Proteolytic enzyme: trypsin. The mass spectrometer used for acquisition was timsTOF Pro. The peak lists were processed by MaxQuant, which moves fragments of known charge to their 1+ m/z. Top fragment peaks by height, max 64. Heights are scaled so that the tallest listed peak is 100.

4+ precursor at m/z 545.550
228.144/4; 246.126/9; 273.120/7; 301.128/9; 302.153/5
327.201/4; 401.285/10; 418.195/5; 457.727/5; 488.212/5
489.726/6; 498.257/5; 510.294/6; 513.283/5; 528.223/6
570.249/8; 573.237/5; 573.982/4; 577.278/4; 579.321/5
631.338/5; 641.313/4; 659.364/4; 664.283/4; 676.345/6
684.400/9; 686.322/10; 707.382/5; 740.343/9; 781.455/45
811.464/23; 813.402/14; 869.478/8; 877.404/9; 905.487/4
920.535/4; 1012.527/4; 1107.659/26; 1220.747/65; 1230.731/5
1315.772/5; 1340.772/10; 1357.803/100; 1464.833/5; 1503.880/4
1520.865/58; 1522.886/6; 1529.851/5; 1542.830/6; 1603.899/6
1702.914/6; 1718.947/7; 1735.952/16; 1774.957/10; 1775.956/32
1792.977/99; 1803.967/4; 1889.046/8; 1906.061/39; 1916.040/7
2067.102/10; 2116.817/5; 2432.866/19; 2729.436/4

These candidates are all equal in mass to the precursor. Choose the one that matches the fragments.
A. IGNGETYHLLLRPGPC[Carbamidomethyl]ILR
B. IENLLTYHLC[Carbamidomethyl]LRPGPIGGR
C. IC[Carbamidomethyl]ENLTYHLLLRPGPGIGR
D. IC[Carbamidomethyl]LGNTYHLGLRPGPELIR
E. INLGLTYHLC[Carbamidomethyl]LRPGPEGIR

Option D, IC[Carbamidomethyl]LGNTYHLGLRPGPELIR.

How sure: very high
Peak annotations:
mz,ion
246.126,a2
273.120,int. GNT
301.128,int. YH
401.285,y3
579.321,y15^3
631.338,b17^3
641.313,b6-H2O
684.400,y6
781.455,y7
811.464,y14^2
920.535,y8-NH3
1107.659,y10
1220.747,y11
1340.772,y12-NH3
1357.803,y12
1520.865,y13
1603.899,y14-H2O
1718.947,y15-NH3
1735.952,y15
1774.957,y16-H2O
1775.956,y16-NH3
1792.977,y16
1889.046,y17-NH3
1906.061,y17